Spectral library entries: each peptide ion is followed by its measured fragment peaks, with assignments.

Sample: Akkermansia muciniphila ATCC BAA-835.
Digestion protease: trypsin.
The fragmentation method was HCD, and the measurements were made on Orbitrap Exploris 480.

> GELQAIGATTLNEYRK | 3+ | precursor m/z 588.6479
101.071;16 Q immonium|129.102;17 y1-H2O|131.118;19|141.066;23|157.133;26
159.076;44 a2|187.071;75 b2|200.103;16 internal QA|242.150;60 internal LQ|272.171;23
300.156;18 b3|313.188;35 internal LQA|353.182;19|462.254;11 y7 2+|466.278;20 y3
482.928;12|512.773;24 y8 2+|538.273;13|548.294;17 y9 2+|567.796;15 y10-H2O 2+
576.804;100 y10 2+|595.320;14 y4|629.326;14|633.345;67 y11 2+|668.864;89 y12 2+
692.336;11 y5-NH3|709.362;60 y5|716.359;20|723.887;28 y13-H2O 2+|724.382;63 y13-NH3 2+
732.894;24 y13 2+|789.441;12 y14 2+|803.391;37|822.447;40 y6|923.495;46 y7
1024.538;52 y8|1095.587;16 y9|1152.600;92 y10|1265.681;16 y11|1336.721;10 y12
Certainty: confident, 99%